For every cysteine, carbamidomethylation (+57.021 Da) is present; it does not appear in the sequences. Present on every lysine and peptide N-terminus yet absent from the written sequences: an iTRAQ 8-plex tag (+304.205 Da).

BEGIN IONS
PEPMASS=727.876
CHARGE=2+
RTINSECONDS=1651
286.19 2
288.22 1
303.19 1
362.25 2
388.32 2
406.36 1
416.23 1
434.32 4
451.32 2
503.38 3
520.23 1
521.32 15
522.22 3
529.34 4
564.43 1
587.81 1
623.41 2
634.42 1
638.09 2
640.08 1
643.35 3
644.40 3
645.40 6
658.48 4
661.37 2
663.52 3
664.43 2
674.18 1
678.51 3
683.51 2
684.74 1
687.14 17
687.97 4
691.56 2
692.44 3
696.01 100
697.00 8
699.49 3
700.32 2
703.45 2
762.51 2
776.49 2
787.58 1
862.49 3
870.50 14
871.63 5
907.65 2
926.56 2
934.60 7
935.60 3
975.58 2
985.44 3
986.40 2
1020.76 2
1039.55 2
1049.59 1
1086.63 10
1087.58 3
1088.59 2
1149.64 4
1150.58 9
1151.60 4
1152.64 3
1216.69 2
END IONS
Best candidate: TDM[Oxidation]EEIIQR (0.90)
Modifications: oxidation on M3
Calculated mass: 1453.7389 Da
Matched intensity: 15%
Bond coverage: 5 of 8
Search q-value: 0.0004
Protein: Polyadenylate-binding protein-interacting protein 1 (Paip1, A0A0G2JVP5)
Order taken from the database: T1-D2, M3-E4, Q8-R9
Ions assigned: 521.32 (b2), 934.60 (y7), 529.34 (y4), 658.48 (y5), 935.60 (y7 iso1), 1152.64 (b7), 522.22 (b2 iso1), 503.38 (b2-H2O), 1039.55 (b6), 926.56 (b5), 303.19 (y2)

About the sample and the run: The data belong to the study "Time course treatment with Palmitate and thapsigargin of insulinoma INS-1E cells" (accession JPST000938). Material from Rattus rattus was analysed. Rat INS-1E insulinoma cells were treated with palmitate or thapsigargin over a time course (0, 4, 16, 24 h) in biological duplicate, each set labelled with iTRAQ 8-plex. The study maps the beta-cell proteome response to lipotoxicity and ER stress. Recorded for this sample: material: INS-1E insulinoma cells; strain: INS-1E. Proteolysis was carried out with trypsin. For these measurements the instrument was LTQ Orbitrap Velos and fragmentation was done by CID. Fragment masses are of low resolution, good to about 0.5 m/z.